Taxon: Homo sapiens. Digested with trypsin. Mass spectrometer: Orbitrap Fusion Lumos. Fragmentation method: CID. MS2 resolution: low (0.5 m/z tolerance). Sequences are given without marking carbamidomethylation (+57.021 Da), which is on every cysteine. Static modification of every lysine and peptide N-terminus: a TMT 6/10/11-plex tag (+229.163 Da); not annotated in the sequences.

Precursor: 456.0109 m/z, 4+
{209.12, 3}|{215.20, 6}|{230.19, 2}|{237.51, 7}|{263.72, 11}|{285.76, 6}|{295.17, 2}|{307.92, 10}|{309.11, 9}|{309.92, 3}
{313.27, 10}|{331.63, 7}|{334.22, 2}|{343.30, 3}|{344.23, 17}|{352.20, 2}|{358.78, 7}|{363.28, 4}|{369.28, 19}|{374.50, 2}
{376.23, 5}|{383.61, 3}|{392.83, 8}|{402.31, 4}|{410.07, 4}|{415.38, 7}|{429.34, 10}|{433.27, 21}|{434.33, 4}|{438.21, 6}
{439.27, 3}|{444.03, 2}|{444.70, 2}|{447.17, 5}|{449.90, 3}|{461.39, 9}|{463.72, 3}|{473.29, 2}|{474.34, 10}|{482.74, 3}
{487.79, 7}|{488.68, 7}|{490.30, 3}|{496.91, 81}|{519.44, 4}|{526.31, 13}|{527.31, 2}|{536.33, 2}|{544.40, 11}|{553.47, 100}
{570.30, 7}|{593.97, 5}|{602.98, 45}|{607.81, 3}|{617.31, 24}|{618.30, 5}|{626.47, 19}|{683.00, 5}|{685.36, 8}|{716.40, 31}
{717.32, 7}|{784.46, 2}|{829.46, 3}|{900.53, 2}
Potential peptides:
1. NICVLAHVDHGK 0.99
Mods: only the fixed ones
Monoisotopic mass: 1820.0133 Da
Mass error: +0.7 ppm
Share of listed intensity explained: 71%
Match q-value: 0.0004
Taxon: Homo sapiens
Order not fixed by the main ion series: none
Fragment assignments: 307.92 is y6³⁺, 344.23 is b1, 369.28 is y8³⁺, 376.23 is y1, 392.83 is y5²⁺, 429.34 is a2, 433.27 is y2, 434.33 is y2 13C, 461.39 is y6²⁺, 496.91 is y7²⁺, 544.40 is y8-H2O²⁺, 553.47 is y8²⁺, 570.30 is y3, 602.98 is y9²⁺, 617.31 is b3, 618.30 is b3 13C, 626.47 is b9²⁺, 683.00 is y10²⁺, 685.36 is y4, 716.40 is b4, 717.32 is b4 13C, 784.46 is y5, 829.46 is b5, 900.53 is b6